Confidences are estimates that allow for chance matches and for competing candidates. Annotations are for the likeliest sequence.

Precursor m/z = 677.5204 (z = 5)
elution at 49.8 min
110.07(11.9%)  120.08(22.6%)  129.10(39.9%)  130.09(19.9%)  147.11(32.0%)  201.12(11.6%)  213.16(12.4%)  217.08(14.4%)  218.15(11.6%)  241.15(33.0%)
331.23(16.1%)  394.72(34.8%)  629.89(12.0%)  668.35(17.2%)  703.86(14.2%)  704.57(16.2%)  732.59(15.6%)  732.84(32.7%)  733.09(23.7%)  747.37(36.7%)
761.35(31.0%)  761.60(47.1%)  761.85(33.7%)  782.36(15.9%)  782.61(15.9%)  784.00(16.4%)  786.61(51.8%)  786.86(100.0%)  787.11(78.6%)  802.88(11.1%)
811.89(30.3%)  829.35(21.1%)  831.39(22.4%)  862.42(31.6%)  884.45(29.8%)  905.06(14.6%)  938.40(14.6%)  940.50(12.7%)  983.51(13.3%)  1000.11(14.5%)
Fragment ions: none
Likeliest peptide: no confident match

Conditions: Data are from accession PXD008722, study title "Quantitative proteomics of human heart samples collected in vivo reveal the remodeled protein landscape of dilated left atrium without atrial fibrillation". The biological material was derived from Homo sapiens. The sample: material: right atrium biopsy; clinical group: mitral valve regurgitation; fraction: 10. Protein cleavage by trypsin. Which instrument and fragmentation? Q Exactive and HCD.